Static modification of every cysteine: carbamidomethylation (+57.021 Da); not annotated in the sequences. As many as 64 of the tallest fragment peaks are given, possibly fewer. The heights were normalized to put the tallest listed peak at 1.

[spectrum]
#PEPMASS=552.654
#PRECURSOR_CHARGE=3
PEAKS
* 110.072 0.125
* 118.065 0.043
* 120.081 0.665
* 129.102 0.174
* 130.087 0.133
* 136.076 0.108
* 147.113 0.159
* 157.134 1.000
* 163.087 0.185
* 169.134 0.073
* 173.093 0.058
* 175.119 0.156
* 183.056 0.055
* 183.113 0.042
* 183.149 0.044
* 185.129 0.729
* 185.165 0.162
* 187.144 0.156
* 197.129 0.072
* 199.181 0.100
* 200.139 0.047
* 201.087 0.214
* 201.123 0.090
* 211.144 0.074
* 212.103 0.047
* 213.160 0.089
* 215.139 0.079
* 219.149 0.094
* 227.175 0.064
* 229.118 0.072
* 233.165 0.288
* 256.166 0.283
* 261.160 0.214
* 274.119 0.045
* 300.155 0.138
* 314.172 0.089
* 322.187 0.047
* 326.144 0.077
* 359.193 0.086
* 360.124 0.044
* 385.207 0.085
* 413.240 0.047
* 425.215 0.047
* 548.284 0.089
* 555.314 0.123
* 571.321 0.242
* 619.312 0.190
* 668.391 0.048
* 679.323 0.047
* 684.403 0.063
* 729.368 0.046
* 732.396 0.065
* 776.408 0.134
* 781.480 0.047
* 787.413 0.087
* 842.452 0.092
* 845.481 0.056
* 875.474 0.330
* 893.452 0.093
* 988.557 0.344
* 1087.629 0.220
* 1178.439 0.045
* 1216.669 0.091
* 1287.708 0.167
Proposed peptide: ALALAEVIVNRFPDK (secure, 99%)
Mods: none
Molecular formula: C76H126N20O21
Monoisotopic mass: 1654.9406 Da
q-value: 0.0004
Observed mass: 1654.940 Da
Residues the ladder does not order: A1-L2, N10-F12, P13-D14
Peak assignments: 157.134 = a2, 185.129 = b2, 120.081 = imm. F, 988.557 = y8, 875.474 = y7, 256.166 = b3, 1087.629 = y9, 201.087 = internal-AE, 129.102 = y1-H2O, 1287.708 = y11, 185.165 = internal-VI-CO, 147.113 = y1, 300.155 = internal-AEV, 776.408 = y6, 130.087 = y1-NH3, 1216.669 = y10, 201.123 = internal-EV-CO, 213.160 = internal-VI, 314.172 = internal-LAE, 359.193 = y3, 385.207 = internal-ALAE, 229.118 = internal-EV, 173.093 = internal-AE-CO, 781.480 = b8, 413.240 = internal-LAEV

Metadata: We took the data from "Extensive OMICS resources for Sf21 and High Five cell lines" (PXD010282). Species in the dataset: Spodoptera frugiperda and Trichoplusia ni. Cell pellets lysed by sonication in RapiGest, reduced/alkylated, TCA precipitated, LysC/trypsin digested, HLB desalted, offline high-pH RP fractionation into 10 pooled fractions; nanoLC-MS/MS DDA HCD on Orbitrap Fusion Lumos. The sample: strain: Sf21; material: cells; extract: tryptic peptides, high pH reversed-phase prefractionated; method: MaxQuant Andromeda peak list, HCD FTMS. Digestion: trypsin. Charge deconvolution was applied to those fragments whose charge was readable.